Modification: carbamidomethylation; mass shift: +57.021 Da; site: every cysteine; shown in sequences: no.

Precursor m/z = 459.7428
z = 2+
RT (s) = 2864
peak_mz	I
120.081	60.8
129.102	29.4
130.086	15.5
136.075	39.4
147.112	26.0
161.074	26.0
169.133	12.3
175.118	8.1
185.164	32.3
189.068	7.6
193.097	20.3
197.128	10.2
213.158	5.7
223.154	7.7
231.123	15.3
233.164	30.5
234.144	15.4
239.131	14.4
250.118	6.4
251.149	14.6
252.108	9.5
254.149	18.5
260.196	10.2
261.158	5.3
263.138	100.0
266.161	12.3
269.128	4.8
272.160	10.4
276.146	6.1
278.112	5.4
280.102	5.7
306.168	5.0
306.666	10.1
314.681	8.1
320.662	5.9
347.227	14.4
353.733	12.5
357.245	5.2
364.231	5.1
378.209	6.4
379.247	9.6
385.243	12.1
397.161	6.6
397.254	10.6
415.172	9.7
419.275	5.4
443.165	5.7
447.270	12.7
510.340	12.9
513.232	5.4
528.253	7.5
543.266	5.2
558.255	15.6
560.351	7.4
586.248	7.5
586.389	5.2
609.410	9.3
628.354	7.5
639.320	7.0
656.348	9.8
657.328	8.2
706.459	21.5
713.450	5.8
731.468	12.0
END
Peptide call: KHNYLPF
Reliability: favoured, 75%
Other candidates: something unlisted (outside chance, 25%)
Annotation: 263.138: y2, 266.161: b2, 543.266: b4, 656.348: b5, 639.320: b5-NH3, 628.354: a5, 415.172: int HNY, 528.253: int HNYL, 120.081: immonium F, 136.075: immonium Y

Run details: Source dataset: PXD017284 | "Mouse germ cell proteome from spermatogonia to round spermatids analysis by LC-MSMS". The sample was obtained from Mus musculus. Sample conditions: material: male germ cells; fraction: fraction 5. Proteins were cut into peptides with trypsin. The instrument was Q Exactive HF, and the fragmentation method was HCD.